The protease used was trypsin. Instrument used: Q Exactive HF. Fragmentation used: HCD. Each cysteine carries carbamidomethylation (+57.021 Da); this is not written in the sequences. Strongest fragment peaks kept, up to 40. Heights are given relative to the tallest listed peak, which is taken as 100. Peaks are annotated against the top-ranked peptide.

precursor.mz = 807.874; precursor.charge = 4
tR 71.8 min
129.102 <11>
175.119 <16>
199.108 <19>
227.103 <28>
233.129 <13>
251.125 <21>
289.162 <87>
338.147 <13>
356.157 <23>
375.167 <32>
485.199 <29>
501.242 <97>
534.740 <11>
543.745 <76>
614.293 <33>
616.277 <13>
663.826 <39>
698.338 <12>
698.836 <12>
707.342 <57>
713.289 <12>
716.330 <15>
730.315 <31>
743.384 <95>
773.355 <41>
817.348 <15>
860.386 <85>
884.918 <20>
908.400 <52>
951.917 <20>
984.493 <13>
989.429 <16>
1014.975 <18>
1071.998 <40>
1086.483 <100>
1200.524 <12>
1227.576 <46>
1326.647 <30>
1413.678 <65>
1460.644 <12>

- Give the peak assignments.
  175.119 (y1 +R); 289.162 (y2 +N); 501.242 (y4 +PN[Deamidated]); 251.125 (y4++); 716.330 (y6 +SQ); 773.355 (y7 +G); 860.386 (y8 +S); 989.429 (y9 +E); 1086.483 (y10 +P); 543.745 (y10++); 1200.524 (y11 +N); 1460.644 (y13 +PY); 908.400 (y18++); 951.917 (y19++ +S); 743.384 (b6); 984.493 (b9 +PGS); 1227.576 (b11 +QD); 614.293 (b11++); 1326.647 (b12 +V); 663.826 (b12++); 1413.678 (b13 +S); 707.342 (b13++); 884.918 (b18++); 1014.975 (b20++ +PY); 1071.998 (b21++ +N); 534.740 (y10-H2O++); 698.338 (b13-H2O++); 698.836 (b13-NH3++); 199.108 (internal PE-CO); 227.103 (internal PE); 356.157 (internal PGGGS); 375.167 (internal PYN); 485.199 (internal PGSQD)

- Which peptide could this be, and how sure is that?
  RPPYTQPGSQDVSPGGGSPYNPESGSQPN[Deamidated]NR - good, 95%